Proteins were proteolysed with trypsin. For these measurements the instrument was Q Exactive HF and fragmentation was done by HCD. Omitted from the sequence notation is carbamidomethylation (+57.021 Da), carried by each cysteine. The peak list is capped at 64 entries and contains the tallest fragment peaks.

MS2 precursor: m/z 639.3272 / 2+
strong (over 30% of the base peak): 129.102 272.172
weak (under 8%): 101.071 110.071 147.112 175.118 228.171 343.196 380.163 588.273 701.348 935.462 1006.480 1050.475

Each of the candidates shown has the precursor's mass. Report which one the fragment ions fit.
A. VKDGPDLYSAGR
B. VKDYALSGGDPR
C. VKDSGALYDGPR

B, peptide VKDYALSGGDPR. b and y ions matched to peaks: 5 for A, 9 for B and 7 for C.

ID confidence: confident
Explained peaks: 175.118 [y1] | 272.172 [y2] | 588.273 [y6] | 701.348 [y7] | 935.462 [y9] | 1050.475 [y10] | 228.171 [b2] | 343.196 [b3] | 1006.480 [b10]